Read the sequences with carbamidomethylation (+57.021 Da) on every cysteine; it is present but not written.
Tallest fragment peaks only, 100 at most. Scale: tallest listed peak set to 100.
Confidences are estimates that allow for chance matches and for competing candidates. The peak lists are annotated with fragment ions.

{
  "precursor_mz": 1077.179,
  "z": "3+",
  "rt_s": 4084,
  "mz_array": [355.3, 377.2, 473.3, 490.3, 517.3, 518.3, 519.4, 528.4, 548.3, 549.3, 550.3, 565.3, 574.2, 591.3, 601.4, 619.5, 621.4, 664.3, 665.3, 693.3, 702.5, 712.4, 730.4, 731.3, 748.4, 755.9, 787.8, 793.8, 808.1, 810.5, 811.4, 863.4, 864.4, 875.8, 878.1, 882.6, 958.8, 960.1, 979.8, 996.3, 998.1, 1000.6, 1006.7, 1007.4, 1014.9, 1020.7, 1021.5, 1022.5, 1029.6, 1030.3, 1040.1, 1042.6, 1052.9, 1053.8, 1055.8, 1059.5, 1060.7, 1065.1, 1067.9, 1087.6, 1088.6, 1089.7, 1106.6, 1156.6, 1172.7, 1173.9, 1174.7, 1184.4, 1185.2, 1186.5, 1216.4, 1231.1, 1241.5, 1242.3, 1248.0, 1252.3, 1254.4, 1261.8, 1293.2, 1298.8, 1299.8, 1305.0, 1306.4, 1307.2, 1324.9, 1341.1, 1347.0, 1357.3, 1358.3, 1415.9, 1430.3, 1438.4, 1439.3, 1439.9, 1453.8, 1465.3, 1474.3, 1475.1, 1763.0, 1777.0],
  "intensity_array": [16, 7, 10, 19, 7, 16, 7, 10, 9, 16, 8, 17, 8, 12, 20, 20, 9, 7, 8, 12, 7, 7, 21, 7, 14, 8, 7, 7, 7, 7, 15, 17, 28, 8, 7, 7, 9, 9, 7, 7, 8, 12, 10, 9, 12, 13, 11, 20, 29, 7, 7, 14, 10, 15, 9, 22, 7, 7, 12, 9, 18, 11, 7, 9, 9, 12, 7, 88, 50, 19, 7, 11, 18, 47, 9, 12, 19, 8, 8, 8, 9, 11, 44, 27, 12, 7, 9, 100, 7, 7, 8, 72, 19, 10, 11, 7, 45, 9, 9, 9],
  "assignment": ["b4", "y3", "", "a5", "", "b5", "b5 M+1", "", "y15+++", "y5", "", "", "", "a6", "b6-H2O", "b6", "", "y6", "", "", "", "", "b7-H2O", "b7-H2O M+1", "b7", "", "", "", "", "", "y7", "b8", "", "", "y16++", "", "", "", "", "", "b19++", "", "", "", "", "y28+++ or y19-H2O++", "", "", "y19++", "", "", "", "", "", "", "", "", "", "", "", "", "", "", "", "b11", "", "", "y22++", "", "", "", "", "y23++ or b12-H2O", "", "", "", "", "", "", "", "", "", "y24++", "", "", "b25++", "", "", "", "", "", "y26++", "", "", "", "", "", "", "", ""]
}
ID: GILAYTEDPIVSTDIM(+15.99)GDSHSSIFDATETK
Certainty: 0.90
Molecular formula: C139H217N33O53S
Bond coverage: 13 of 29
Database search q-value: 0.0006
From protein: Glyceraldehyde-3-phosphate dehydrogenase (H641_06730, U1EWK7)
Measured neutral mass: 3228.515 Da
Order not fixed by the main ion series: G1-A4, P9-V11, S12-D14, M16-S19, H20-I23, A26-T27, E28-K30

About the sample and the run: The sample material stems from Cutibacterium granulosum DSM 20700. Enzyme used for proteolysis: trypsin. Instrument and fragmentation method: Orbitrap Fusion Lumos, CID. Low-resolution MS/MS; allow 0.5 m/z on fragment masses.